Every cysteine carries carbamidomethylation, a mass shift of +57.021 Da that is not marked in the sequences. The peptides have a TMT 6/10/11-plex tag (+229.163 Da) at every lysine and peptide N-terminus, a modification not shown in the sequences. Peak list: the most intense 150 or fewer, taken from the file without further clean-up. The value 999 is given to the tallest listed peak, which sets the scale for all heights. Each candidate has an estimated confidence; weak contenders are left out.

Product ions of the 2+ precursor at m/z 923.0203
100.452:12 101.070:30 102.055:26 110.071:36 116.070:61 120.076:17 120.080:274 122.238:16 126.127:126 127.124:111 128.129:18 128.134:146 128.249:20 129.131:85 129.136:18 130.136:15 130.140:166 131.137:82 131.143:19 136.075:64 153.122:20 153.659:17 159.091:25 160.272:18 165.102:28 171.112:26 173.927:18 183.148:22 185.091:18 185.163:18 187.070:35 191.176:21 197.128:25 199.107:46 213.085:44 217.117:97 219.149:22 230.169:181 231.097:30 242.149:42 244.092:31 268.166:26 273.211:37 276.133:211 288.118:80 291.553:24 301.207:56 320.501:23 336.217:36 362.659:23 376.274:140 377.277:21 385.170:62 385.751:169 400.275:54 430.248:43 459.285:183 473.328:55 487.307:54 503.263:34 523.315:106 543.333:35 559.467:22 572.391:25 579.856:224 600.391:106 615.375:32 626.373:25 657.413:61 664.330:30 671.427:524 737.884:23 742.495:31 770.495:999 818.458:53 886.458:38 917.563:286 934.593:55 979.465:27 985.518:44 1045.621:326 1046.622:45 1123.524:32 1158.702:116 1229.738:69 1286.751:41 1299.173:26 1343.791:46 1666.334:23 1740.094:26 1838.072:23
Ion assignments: y1 +P (116.070), y2 +T (217.117), b1 +A (301.207), b2 +V (400.275), b3 +S (487.307), b4 +L (600.391), b5 +A (671.427), b6 +V (770.495), b7 +F (917.563), b8 +Q (1045.621), b9 +L (1158.702), b10 +A (1229.738), b12 +GG (1343.791), y2-H2O (199.107), y4-H2O (385.170), a1 (273.211), a4 (572.391), a6 (742.495), int(AV) (171.112), int(GE) (187.070), int(ET-H2O) (213.085), int(ET) (231.097), int(QL) (242.149), int(FQ) (276.133), int(GET) (288.118), Q immonium (101.070), E immonium (102.055), F immonium (120.080), tag ion (230.169), tag reporter (126.127), tag reporter (127.124), tag reporter (128.129), tag reporter (128.134), tag reporter (129.131), tag reporter (129.136), tag reporter (130.136), tag reporter (130.140), tag reporter (131.137), tag reporter (131.143), b8 13C (1046.622)
Sequence: AVSLAVFQLAGGVGETP
Chance of being right: 99%
Modified residues: only the fixed ones
Elemental formula: C81[13C]4H138N19[15N]O25
Monoisotopic mass: 1844.0247 Da
Precursor mass error: +0.8 ppm
Matched intensity: 69%
Backbone bonds with an ion: 13 of 16
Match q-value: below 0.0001
Protein's organism: Felis catus
Residues the ladder does not order: V13-E15

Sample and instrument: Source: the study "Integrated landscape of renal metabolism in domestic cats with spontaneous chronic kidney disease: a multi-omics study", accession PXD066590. The biological source of the sample is Felis catus. Sample details: material: kidney cortex. Protease: trypsin. These spectra were measured on Orbitrap Fusion Lumos.